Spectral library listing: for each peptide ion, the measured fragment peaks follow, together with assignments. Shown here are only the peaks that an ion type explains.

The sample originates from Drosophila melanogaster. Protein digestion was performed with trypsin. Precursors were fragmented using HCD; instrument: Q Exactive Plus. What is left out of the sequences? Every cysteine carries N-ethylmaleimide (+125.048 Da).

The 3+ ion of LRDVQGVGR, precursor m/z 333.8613
72.08: 999 V immonium
84.05: 726 Q-NH3 immonium
86.10: 941 L/I immonium
88.04: 59 D immonium
101.07: 379 Q immonium
112.09: 49 R-NH3 immonium
158.09: 81 y1-NH3
175.12: 249 y1
193.11: 99 b3^2
215.11: 78 y2-NH3
232.14: 505 y2
253.17: 52 b2-NH3
272.14: 39 int. RD
331.21: 103 y3
385.22: 436 b3
388.23: 723 y4
435.23: 131 y8-NH3^2
456.29: 108 a4
484.29: 311 b4
499.26: 306 y5-NH3
652.34: 54 b6-NH3
669.37: 61 b6
Reliability: very high

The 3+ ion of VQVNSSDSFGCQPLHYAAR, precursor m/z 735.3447
175.12: 181 y1
200.14: 119 a2
202.08: 50 int. NS
211.11: 279 b2-NH3
214.12: 56 int. VN
228.13: 999 b2
246.16: 69 y2
317.19: 137 y3
327.20: 158 b3
414.23: 43 y7^2
469.75: 39 y8-NH3^2
480.26: 207 y4
617.32: 203 y5
620.80: 119 y10^2
694.33: 109 y11^2
730.40: 44 y6
737.85: 184 y12^2
795.36: 144 y13^2
827.45: 501 y7
838.88: 218 y14^2
873.39: 43 y15-H2O^2
882.39: 268 y15^2
930.41: 61 y16-H2O^2
930.90: 92 y16-NH3^2
939.41: 415 y16^2
955.52: 217 y8
980.44: 110 y17-NH3^2
988.95: 583 y17^2
1044.46: 86 y18-NH3^2
1183.56: 85 y9
1240.59: 279 y10
1387.65: 83 y11
1474.69: 72 y12
1589.72: 45 y13
Reliability: very high

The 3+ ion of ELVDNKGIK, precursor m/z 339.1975
72.08: 999 V immonium
84.05: 159 E-H2O immonium
84.08: 205 K-NH3 immonium
86.10: 625 L/I immonium
87.06: 29 N immonium
88.04: 111 D immonium
102.06: 46 a1
129.10: 243 y1-H2O
130.09: 122 y1-NH3
147.11: 220 y1
187.11: 27 int. VD-CO
215.10: 65 int. VD
215.14: 97 a2
225.12: 53 b2-H2O
271.67: 42 y5-NH3^2
280.18: 227 y5^2
296.18: 18 y8^3
317.22: 104 y3
328.69: 33 y6-H2O^2
329.18: 87 y6-NH3^2
378.22: 28 y7-H2O^2
387.23: 324 y7^2
413.25: 20 int. NKGI
415.19: 22 int. DNKG
443.77: 20 y8^2
445.31: 40 y4
559.36: 55 y5
674.38: 146 y6
Reliability: very high